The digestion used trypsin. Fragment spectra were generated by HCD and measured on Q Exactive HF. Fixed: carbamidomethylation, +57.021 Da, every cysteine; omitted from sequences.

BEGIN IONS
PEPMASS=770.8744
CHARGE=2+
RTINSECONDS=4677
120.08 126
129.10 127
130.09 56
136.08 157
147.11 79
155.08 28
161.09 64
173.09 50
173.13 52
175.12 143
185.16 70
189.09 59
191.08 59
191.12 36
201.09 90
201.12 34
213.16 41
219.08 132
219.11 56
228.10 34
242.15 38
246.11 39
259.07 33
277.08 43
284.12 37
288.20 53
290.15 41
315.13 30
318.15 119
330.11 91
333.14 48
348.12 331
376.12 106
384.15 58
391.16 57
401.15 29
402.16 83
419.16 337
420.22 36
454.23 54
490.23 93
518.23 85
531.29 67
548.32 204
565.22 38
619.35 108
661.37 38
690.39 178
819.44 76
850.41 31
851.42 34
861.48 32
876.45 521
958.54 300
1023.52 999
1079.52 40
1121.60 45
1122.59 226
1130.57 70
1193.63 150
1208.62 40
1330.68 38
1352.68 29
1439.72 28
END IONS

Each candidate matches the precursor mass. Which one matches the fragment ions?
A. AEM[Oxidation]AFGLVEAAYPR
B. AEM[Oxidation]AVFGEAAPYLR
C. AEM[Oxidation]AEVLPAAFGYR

B, sequence AEM[Oxidation]AVFGEAAPYLR. b and y ions matched to peaks: 6 for A, 14 for B and 6 for C.

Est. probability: 99%
Peak labels:
175.12	y_1
288.20	y_2
548.32	y_4
619.35	y_5
690.39	y_6
819.44	y_7
876.45	y_8
1023.52	y_9
1122.59	y_10
1193.63	y_11
201.09	b_2
348.12	b_3
419.16	b_4
518.23	b_5
531.29	y_4-NH3
284.12	b_3-CH4SO
330.11	b_3-H2O
401.15	b_4-H2O
454.23	b_5-CH4SO
173.09	a_2
391.16	a_4
490.23	a_5
191.08	int. M[Oxidation]A-CO
219.08	int. M[Oxidation]A
259.07	int. EM[Oxidation]-H2O
277.08	int. EM[Oxidation]
318.15	int. M[Oxidation]AV
120.08	F immonium
136.08	Y immonium